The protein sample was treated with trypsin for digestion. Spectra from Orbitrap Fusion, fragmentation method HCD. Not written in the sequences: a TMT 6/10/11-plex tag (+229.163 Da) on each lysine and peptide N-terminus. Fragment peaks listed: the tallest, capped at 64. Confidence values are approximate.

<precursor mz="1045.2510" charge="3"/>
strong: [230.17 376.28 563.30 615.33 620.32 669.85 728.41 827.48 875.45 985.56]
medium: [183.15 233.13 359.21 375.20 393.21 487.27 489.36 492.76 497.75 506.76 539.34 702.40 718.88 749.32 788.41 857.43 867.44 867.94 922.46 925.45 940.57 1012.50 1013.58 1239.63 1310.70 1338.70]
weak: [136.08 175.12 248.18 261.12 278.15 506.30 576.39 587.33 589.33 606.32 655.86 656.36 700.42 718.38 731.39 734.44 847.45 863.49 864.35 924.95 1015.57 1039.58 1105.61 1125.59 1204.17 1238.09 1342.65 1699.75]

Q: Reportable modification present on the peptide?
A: Nope.

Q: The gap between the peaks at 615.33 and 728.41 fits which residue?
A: Between the peaks lies a gap of 113.08, matching leucine or isoleucine (L/I), for which the residue mass is 113.08.

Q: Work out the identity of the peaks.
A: whole tag = 230.17; b(1) = 359.21; y(1) = 376.28; b(2) = 487.27; y(2) = 489.36; a(3) = 587.33; b(3) = 615.33; a(4) = 700.42; b(4) = 728.41; y(4) = 734.44; b(5) = 827.48; y(5) = 863.49; b(6) = 940.57; p-NH3+++ = 1039.58; y(7) = 1105.61

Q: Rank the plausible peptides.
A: EQQIVIQSSGGLSKDEIENMIK [99%]

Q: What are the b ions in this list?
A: b1, b2, b3, b4, b5 and b6.